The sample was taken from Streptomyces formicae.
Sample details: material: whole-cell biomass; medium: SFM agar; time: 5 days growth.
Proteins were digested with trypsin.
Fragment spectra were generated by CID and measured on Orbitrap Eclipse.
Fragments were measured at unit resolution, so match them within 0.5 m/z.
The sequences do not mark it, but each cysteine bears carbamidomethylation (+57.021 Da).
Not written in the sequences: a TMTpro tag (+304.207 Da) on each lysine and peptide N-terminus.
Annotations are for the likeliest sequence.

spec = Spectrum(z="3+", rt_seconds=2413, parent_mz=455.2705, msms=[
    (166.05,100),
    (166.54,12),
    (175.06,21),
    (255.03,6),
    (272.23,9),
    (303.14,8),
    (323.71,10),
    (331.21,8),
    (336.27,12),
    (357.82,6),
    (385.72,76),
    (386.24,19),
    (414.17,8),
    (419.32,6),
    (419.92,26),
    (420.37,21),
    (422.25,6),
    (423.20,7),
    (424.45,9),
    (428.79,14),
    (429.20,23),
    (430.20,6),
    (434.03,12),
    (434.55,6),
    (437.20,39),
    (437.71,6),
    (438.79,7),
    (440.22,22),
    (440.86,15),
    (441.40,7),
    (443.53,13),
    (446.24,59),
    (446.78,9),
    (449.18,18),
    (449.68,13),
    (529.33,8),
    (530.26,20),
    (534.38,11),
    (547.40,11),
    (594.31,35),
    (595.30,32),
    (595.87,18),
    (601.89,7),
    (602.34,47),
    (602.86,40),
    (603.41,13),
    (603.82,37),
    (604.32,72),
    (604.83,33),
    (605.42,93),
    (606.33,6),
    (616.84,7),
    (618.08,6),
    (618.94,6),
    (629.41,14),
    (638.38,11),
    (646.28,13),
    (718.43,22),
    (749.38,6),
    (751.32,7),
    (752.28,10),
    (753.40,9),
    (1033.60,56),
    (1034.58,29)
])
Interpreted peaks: 175.06 (y1), 331.21 (y2), 166.05 (y2++), 446.24 (y3), 547.40 (y4), 646.28 (y5), 323.71 (y5++), 534.38 (b2), 605.42 (b3), 303.14 (b3++), 718.43 (b4), 1033.60 (b7), 429.20 (y3-NH3), 530.26 (y4-NH3), 430.20 (y3-NH3 isotope), 606.33 (b3 isotope), 1034.58 (b7 isotope)
Hits:
#1 TQAIVTDRR: 99%
Modifications: only the fixed ones; Molecular formula: C51[13C]7H103N17[15N]2O18; Intensity explained: 38%; Bonds covered: 7 of 8; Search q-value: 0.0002; Protein: Putative integral membrane protein (KY5_3827, A0A291QBL3); Protein positions: 144-152; Precursor neutral mass: 1362.790 Da; Residues whose order the peaks leave open: T1-Q2